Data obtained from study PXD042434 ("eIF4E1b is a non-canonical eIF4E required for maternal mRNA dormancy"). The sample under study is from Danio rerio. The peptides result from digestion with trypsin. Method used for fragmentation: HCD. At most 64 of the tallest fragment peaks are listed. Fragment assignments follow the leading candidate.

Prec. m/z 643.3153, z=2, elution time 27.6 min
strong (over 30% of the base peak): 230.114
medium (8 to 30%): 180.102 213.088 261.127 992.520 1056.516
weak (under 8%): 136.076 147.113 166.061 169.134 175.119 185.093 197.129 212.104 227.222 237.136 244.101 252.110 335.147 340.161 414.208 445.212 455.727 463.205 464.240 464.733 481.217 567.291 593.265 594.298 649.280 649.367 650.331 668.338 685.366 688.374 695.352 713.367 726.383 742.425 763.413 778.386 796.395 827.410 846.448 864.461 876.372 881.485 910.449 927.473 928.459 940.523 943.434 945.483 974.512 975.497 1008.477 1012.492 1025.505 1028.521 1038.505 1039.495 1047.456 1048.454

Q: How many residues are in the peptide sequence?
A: It has 11 residues.

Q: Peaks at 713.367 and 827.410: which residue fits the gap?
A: Measured gap 114.043 versus residue mass 114.043: a match to asparagine (N).

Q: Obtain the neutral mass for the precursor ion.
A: Using (m/z − 1.00728) × 2, the mass is 1284.616 Da.

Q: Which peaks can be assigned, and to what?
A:
197.129	b2-CH4SO
212.104	y2-H2O
213.088	y2-NH3
230.114	y2
252.110	internal HN
261.127	b2
340.161	y3-H2O
414.208	b7++
445.212	b4-H2O
455.727	b8-H2O++
464.733	b8++
481.217	internal HNTQ
649.367	b6-CH4SO
695.352	b6-H2O
713.367	b6
763.413	b7-CH4SO
827.410	b7
864.461	b8-CH4SO
910.449	b8-H2O
928.459	b8
992.520	b9-CH4SO
1008.477	y9-NH3
1025.505	y9
1028.521	a9
1038.505	b9-H2O
1039.495	b9-NH3
1056.516	b9

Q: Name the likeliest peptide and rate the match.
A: LM[+15.9949]TTLHNTQPN [99%]